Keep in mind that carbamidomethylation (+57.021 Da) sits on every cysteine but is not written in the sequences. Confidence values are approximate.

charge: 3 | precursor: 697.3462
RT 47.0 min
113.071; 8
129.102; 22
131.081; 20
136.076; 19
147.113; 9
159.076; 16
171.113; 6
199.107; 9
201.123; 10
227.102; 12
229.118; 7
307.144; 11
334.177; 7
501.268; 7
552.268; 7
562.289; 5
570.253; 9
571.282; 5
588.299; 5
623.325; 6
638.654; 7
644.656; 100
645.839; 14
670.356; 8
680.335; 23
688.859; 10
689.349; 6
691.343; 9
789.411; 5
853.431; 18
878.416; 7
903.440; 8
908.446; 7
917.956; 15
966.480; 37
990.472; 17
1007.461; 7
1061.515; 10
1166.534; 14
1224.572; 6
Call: GTPEEEAKLKESYAHLCK
Conf.: 90%
Modifications: only the fixed ones; Calculated mass: 2089.0150 Da; Precursor error: +0.8 ppm; Intensity explained: 55%; Bond coverage: 7 of 17; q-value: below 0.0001; Measured neutral mass: 2089.017 Da; Order not shown by the fragments: G1-T2, E5-K10, S12-L16
Fragment assignments:
113.071; 8 none
129.102; 22 y1-H2O
131.081; 20 a2
136.076; 19 immonium Y
147.113; 9 y1
159.076; 16 b2
171.113; 6 none
199.107; 9 none
201.123; 10 none
227.102; 12 none
229.118; 7 none
307.144; 11 y2
334.177; 7 none
501.268; 7 none
552.268; 7 none
562.289; 5 none
570.253; 9 none
571.282; 5 none
588.299; 5 none
623.325; 6 none
638.654; 7 none
644.656; 100 y16³⁺
645.839; 14 none
670.356; 8 none
680.335; 23 none
688.859; 10 none
689.349; 6 none
691.343; 9 parent-H2O³⁺
789.411; 5 none
853.431; 18 y14²⁺
878.416; 7 y7
903.440; 8 none
908.446; 7 none
917.956; 15 y15²⁺
966.480; 37 y16²⁺
990.472; 17 none
1007.461; 7 y8
1061.515; 10 none
1166.534; 14 none
1224.572; 6 none

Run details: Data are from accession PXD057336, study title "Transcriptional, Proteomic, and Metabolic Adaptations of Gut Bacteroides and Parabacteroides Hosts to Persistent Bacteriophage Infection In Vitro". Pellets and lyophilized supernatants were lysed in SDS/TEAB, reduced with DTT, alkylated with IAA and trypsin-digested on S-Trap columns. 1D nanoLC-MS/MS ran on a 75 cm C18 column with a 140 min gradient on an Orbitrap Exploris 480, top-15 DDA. Digested with trypsin. The instrument was Orbitrap Exploris 480, and the fragmentation method was HCD.